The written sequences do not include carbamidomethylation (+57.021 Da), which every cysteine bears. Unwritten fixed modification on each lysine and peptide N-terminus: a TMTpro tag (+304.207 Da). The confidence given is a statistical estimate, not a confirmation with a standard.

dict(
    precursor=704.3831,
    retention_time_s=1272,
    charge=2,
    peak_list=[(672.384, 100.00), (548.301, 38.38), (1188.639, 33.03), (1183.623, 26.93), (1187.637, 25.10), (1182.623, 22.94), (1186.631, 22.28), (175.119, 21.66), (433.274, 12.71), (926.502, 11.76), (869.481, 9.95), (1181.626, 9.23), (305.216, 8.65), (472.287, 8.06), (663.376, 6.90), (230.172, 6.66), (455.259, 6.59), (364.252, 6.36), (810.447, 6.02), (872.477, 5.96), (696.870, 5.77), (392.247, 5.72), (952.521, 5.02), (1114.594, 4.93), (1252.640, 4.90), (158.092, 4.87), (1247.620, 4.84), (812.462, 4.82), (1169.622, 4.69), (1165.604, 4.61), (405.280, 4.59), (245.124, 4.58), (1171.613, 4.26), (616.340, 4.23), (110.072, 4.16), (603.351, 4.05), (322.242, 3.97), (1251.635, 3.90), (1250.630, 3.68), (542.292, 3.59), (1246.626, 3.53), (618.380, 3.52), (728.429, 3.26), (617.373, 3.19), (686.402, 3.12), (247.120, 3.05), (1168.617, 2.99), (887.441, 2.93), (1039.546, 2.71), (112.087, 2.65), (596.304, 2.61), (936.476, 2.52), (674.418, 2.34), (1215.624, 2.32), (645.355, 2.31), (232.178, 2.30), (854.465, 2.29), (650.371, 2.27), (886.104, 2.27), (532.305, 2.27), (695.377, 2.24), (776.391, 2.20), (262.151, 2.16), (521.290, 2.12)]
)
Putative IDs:
  SM(+15.99)GPVGSPLSR [secure, 99%]
Elemental formula: C53[13C]7H103N15[15N]2O19S | Calculated mass: 1406.7512 Da | Mass error: +0.3 ppm | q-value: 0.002 | Protein: Phosphoenolpyruvate carboxykinase [GTP], mitochondrial (PCK2, Q16822) | Position in protein: 163-173 | Taxon: Homo sapiens | Peptide ends: one end was not made by the enzyme | Residues the ladder does not order: P4-V5, G6-S7, P8-L9
Interpreted peaks: immonium R-NH3 112.087; y_1-NH3 158.092; y_1 175.119; y_2-NH3 245.124; y_2 262.151; intact tag 305.216; a_1 364.252; b_1 392.247; y_4-NH3 455.259; y_4 472.287; b_3-CH4SO 532.305; y_5-NH3 542.292; b_3 596.304; y_6 616.340; precursor-CH4SO²⁺ 672.384; precursor-H2O²⁺ 695.377; b_5-CH4SO 728.429; y_8 812.462; y_9 869.481; b_7-CH4SO 872.477; b_7 936.476; y_10-CH4SO 952.521; b_10-H2O 1215.624

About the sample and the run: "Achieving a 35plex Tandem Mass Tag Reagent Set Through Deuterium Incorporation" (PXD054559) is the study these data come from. The analysed material came from Homo sapiens. Experimental condition: material: cells. Protease for the digest: trypsin. How were the ions fragmented? By HCD.